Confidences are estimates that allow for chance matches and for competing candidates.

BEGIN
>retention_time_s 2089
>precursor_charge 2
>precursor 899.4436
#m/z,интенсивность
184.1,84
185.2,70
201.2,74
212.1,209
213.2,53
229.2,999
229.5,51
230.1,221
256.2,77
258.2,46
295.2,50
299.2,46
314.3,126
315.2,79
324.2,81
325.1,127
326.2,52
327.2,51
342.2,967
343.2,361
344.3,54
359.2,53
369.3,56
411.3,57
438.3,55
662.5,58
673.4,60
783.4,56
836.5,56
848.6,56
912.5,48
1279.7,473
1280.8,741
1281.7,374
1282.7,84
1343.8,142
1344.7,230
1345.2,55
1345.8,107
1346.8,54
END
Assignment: NNLIPSALQSYSTSM(ox)R
Reliability: about even, 60%
Close rivals: none
Precursor neutral mass: 1796.873 Da
Fragment annotation: a2 (201.2); b2-NH3 (212.1); b2 (229.2); a3 (314.3); b3-H2O (324.2); b3-NH3 (325.1); b3 (342.2); b4-NH3 (438.3); y12 (1343.8)

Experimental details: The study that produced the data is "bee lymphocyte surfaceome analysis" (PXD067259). The sample is from Apis mellifera. Conditions of this sample: material: hemocytes; extract: cell-surface tryptic shaving peptides. The protein sample was treated with trypsin for digestion. How were the spectra acquired? On Orbitrap Exploris 240, using HCD. Low-resolution MS/MS; allow 0.5 m/z on fragment masses.